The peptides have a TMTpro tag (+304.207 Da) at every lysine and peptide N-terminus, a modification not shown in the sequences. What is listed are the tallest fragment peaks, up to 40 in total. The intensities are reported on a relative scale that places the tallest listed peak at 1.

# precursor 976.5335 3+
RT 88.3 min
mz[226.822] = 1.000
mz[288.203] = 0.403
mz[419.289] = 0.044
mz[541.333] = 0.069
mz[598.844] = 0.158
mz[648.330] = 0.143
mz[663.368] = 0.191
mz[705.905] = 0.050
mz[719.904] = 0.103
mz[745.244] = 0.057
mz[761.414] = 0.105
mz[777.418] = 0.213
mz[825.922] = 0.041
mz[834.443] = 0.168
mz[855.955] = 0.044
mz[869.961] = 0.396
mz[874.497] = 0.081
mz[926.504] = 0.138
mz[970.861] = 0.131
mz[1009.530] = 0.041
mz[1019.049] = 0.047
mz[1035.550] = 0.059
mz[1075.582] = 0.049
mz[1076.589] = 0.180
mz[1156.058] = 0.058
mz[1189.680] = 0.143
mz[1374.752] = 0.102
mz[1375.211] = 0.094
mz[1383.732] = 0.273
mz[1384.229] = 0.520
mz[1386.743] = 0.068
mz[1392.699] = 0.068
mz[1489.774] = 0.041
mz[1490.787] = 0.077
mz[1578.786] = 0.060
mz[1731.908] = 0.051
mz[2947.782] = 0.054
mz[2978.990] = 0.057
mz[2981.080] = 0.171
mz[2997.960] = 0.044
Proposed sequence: GKASEDEIDNALTTLITSGDLR
Confidence: very high
Modifications: only the fixed ones | Precursor error: +1.4 ppm | Intensity explained: 51% | Backbone bonds with an ion: 12 of 21 | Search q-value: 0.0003 | Source protein: DUF4423 domain-containing protein (Bd3700, Q6MH58) | Protein's organism: Bdellovibrio bacteriovorus | Neutral mass: 2926.579 Da
Fragment matches:
mz[226.822] = 1.000 <n/a>
mz[288.203] = 0.403 <y2>
mz[419.289] = 0.044 <n/a>
mz[541.333] = 0.069 <b5^2+>
mz[598.844] = 0.158 <b6^2+>
mz[648.330] = 0.143 <y6>
mz[663.368] = 0.191 <b7^2+>
mz[705.905] = 0.050 <n/a>
mz[719.904] = 0.103 <b8^2+>
mz[745.244] = 0.057 <n/a>
mz[761.414] = 0.105 <y7>
mz[777.418] = 0.213 <b9^2+>
mz[825.922] = 0.041 <b10-NH3^2+>
mz[834.443] = 0.168 <b10^2+>
mz[855.955] = 0.044 <n/a>
mz[869.961] = 0.396 <b11^2+>
mz[874.497] = 0.081 <y8>
mz[926.504] = 0.138 <b12^2+>
mz[970.861] = 0.131 <prec-NH3^3+>
mz[1009.530] = 0.041 <n/a>
mz[1019.049] = 0.047 <b14-NH3^2+>
mz[1035.550] = 0.059 <n/a>
mz[1075.582] = 0.049 <b15-NH3^2+>
mz[1076.589] = 0.180 <y10>
mz[1156.058] = 0.058 <n/a>
mz[1189.680] = 0.143 <y11>
mz[1374.752] = 0.102 <y13>
mz[1375.211] = 0.094 <n/a>
mz[1383.732] = 0.273 <n/a>
mz[1384.229] = 0.520 <n/a>
mz[1386.743] = 0.068 <n/a>
mz[1392.699] = 0.068 <n/a>
mz[1489.774] = 0.041 <y14>
mz[1490.787] = 0.077 <n/a>
mz[1578.786] = 0.060 <n/a>
mz[1731.908] = 0.051 <y16>
mz[2947.782] = 0.054 <n/a>
mz[2978.990] = 0.057 <n/a>
mz[2981.080] = 0.171 <n/a>
mz[2997.960] = 0.044 <n/a>

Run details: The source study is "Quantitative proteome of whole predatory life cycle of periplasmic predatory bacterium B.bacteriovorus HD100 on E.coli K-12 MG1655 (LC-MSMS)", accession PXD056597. Sample from Bdellovibrio bacteriovorus HD100. Sample conditions: strain: HD100 and K-12 MG1655; material: cell pellet; genotype: wild type; medium: Ca/HEPES buffer. The digestion used trypsin. Mass spectrometer used: Orbitrap Fusion Lumos.